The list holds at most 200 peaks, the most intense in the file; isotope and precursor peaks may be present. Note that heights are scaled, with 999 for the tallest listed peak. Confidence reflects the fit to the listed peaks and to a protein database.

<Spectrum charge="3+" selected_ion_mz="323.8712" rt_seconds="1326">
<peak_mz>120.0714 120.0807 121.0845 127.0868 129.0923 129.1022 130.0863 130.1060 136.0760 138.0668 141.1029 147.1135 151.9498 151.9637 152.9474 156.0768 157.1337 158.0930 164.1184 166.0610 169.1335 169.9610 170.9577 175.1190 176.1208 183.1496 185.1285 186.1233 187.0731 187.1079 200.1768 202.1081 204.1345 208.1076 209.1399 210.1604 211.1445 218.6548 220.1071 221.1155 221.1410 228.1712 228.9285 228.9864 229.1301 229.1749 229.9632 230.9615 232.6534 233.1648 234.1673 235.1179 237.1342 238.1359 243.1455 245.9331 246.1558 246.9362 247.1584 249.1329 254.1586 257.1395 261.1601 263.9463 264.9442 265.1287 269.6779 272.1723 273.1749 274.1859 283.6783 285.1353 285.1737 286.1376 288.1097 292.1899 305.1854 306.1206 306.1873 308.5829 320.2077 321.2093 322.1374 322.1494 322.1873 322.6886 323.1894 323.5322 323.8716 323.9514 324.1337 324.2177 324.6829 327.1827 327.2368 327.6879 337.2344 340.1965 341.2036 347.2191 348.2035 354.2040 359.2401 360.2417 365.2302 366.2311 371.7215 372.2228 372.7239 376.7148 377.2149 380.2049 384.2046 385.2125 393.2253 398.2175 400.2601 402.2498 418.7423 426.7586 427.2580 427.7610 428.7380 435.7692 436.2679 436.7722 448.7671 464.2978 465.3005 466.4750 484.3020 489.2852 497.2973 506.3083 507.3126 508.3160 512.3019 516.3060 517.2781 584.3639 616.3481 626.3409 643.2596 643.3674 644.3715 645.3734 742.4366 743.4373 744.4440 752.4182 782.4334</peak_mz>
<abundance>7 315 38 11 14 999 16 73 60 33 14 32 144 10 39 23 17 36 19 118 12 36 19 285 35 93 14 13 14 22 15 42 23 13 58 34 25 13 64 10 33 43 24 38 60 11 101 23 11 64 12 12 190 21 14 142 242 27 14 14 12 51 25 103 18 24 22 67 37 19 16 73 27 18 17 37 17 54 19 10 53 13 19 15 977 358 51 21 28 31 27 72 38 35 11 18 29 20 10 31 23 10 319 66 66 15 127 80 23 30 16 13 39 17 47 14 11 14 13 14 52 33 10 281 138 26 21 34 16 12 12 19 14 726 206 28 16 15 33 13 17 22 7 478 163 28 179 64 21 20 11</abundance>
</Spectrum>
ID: VKVHFIAR
Estimated confidence: 0.99
Formula: C46H76N14O9
Error: -0.2 ppm
Explained intensity: 63%
Bond coverage: 7 of 7
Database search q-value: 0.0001
Order not shown by the fragments: none
Interpreted peaks: y1 at 175.1190, y2 at 246.1558, y3 at 359.2401, y4 at 506.3083, y5 at 643.3674, y5++ at 322.1873, y6 at 742.4366, y6++ at 371.7215, y7++ at 435.7692, b2 at 228.1712, b3 at 327.2368, b4 at 464.2978, b4++ at 232.6534, b5++ at 306.1873, y1-NH3 at 158.0930, y2-NH3 at 229.1301, y4-NH3 at 489.2852, y5-NH3 at 626.3409, y7-NH3++ at 427.2580, b2-H2O at 210.1604, b2-NH3 at 211.1445, a2 at 200.1768, prec+++ at 323.8716, IA-CO internal at 157.1337, IA internal at 185.1285, VH-CO internal at 209.1399, FI-CO internal at 233.1648, VH internal at 237.1342, HF-CO internal at 257.1395, FI internal at 261.1601, HF internal at 285.1353, KVH internal at 365.2302, VHF internal at 384.2046, HFI internal at 398.2175, KVHF internal at 512.3019, immonium F at 120.0807, immonium F iso1 at 121.0845, y1 iso1 at 176.1208, FI-CO internal iso1 at 234.1673, VH internal iso1 at 238.1359, y2 iso1 at 247.1584, HF internal iso1 at 286.1376, y5++ iso1 at 322.6886, y5++ iso2 at 323.1894, y3 iso1 at 360.2417, KVH internal iso1 at 366.2311, y6++ iso1 at 372.2228, y6++ iso2 at 372.7239, y7-NH3++ iso1 at 427.7610, y7++ iso1 at 436.2679, y7++ iso2 at 436.7722, b4 iso1 at 465.3005, y4 iso1 at 507.3126, y4 iso2 at 508.3160, y5 iso1 at 644.3715, y5 iso2 at 645.3734, y6 iso1 at 743.4373, y6 iso2 at 744.4440

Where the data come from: Conditions of this sample: organism: Metallosphaera javensis; material: whole cells; treatment: none (host monoculture). Digestion enzyme: trypsin. MS2 spectra: HCD, acquired on Orbitrap Exploris 480.